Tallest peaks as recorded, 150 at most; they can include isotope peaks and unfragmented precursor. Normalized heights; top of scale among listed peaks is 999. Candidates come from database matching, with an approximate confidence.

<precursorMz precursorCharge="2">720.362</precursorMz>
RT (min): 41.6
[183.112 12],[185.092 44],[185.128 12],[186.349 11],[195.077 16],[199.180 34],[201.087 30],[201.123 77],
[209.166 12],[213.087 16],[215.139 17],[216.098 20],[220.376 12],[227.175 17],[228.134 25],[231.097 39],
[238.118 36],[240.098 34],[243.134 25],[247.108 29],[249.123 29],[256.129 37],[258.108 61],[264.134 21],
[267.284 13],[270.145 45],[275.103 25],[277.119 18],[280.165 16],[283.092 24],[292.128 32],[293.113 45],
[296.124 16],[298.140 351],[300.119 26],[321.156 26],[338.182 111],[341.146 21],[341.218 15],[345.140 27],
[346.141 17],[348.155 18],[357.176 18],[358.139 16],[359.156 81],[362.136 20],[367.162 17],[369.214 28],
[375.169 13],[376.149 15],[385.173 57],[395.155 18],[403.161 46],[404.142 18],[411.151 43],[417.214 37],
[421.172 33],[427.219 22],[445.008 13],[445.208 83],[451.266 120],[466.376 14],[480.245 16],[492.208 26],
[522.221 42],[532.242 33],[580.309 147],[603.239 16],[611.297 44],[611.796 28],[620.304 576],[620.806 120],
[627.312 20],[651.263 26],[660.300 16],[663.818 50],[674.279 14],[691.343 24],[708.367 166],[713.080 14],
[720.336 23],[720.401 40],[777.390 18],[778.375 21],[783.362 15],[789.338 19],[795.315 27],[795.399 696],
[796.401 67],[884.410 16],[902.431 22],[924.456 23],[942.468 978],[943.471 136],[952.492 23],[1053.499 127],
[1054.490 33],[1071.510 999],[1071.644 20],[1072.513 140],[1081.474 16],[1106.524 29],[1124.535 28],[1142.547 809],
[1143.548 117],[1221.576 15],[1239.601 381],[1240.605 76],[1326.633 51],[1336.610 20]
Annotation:
y2	338.182
y3	451.266
y4	580.309
y5	708.367
y6	795.399
y7	942.468
y8	1071.510
y9	1142.547
y10	1239.601
y10(2+)	620.304
y11	1326.633
y11(2+)	663.818
b2	201.123
b4	369.214
y2-17	321.156
y5-17	691.343
y6-18	777.390
y6-17	778.375
y7-18	924.456
y8-18	1053.499
y9-18	1124.535
y10-18(2+)	611.297
b2-18	183.112
b3-18	280.165
b5-18	480.245
b6-18	627.312
a4	341.218
SP internal	185.092
AE internal	201.087
EL-28 internal	215.139
SQ internal	216.098
SPA-18 internal	238.118
QE-18 internal	240.098
EL internal	243.134
EF-28 internal	249.123
SPA internal	256.129
QE internal	258.108
EF internal	277.119
PAE internal	298.140
SQE internal	345.140
AEF internal	348.155
SPAE internal	385.173
PAEF internal	445.208
EFSQ internal	492.208
PAEFS internal	532.242
PAEFSQ internal	660.300
y10-18(2+)+i	611.796
y10(2+)+i	620.806
y6+i	796.401
y7+i	943.471
y8+i	1072.513
y9+i	1143.548
y10+i	1240.605
Best match: LSPAEFSQELYR (99%)
PTMs: none | Share of listed intensity explained: 84% | Cleavages seen: 10 of 11 | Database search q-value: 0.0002 | Protein match: Peptidase, M16 family (CT1548, Q8KC77) | Position in protein: 580-591 | Observed mass: 1438.709 Da

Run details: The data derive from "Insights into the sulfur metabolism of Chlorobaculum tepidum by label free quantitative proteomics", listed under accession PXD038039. The sample analysed here came from Chlorobaculum tepidum TLS. Experimental condition: material: extracellular sulfur globules; time: 20 hours post incubation. Protease for the digest: trypsin. Ions fragmented via HCD.